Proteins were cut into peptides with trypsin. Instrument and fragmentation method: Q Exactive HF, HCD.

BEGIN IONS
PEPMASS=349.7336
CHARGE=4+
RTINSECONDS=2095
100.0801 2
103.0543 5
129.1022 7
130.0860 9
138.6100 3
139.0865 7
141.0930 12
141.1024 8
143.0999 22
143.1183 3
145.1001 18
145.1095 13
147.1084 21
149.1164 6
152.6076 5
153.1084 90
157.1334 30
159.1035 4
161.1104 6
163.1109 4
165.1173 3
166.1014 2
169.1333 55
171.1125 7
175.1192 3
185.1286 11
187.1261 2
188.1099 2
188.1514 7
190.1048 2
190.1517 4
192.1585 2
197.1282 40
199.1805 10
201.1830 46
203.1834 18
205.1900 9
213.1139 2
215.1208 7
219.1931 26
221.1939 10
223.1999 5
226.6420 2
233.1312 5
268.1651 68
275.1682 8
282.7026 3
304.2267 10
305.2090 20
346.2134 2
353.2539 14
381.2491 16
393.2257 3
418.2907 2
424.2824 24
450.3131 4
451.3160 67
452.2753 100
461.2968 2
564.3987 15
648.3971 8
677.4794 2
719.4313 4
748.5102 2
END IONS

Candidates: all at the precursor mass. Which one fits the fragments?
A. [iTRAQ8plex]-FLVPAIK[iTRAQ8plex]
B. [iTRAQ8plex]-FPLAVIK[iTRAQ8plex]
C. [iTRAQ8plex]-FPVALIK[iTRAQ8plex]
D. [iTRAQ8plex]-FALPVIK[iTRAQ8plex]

C - [iTRAQ8plex]-FPVALIK[iTRAQ8plex]. Count of matched b and y ions: 4 for A, 4 for B, 8 for C and 4 for D.

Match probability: 98%
Fragment matches: {"y1": 451.3160, "y2": 564.3987, "y2^2+": 282.7026, "y3": 677.4794, "y4": 748.5102, "b1": 452.2753, "b3": 648.3971, "b4": 719.4313, "a1": 424.2824, "int. PVA": 268.1651, "int. PVAL": 381.2491, "cleaved tag": 305.2090}